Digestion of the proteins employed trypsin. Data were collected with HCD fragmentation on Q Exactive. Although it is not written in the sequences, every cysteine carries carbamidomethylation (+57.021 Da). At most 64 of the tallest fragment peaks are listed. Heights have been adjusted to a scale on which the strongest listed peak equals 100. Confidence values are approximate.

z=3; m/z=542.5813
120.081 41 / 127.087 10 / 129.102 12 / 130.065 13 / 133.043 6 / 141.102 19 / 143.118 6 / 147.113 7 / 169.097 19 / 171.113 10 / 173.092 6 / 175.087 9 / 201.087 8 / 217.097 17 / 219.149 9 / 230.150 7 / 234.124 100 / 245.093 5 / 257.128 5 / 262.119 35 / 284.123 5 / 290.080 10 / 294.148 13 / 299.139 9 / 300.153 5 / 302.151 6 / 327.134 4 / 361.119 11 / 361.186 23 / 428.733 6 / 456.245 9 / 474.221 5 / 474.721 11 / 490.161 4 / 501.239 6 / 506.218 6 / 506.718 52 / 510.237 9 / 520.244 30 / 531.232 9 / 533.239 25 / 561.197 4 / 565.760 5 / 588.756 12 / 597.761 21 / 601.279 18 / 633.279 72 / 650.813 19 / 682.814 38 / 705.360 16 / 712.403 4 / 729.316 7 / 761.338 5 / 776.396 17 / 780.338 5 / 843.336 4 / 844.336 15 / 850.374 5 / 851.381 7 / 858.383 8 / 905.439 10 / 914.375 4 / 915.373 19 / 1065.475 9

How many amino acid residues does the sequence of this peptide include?
14 residues.

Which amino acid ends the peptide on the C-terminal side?
Lysine, written K.

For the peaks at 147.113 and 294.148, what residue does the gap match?
The gap is 147.035, which matches methionine (M) with oxidation, residue mass 147.035.

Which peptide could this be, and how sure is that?
NFVAECEAGKPEM(+15.99)K
Conf.: 99%

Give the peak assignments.
147.113 [y1] | 294.148 [y2] | 520.244 [y4] | 705.360 [y6] | 776.396 [y7] | 905.439 [y8] | 1065.475 [y9] | 533.239 [y9²⁺] | 597.761 [y10²⁺] | 633.279 [y11²⁺] | 682.814 [y12²⁺] | 262.119 [b2] | 361.186 [b3] | 129.102 [y1-H2O] | 230.150 [y2-CH4SO] | 456.245 [y4-CH4SO] | 712.403 [y7-CH4SO] | 501.239 [y9-CH4SO²⁺] | 565.760 [y10-CH4SO²⁺] | 588.756 [y10-H2O²⁺] | 601.279 [y11-CH4SO²⁺] | 650.813 [y12-CH4SO²⁺] | 245.093 [b2-NH3] | 234.124 [a2] | 143.118 [int. VA-CO] | 171.113 [int. VA] | 173.092 [int. AE-CO] | 201.087 [int. AE] | 290.080 [int. EC] | 300.153 [int. VAE] | 361.119 [int. AEC] | 490.161 [int. AECE] | 120.081 [imm(F)] | 133.043 [imm(C(cam))]

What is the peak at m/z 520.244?
That peak, m/z 520.244, is y4: the last 4 residues (PEMK), charge 1+.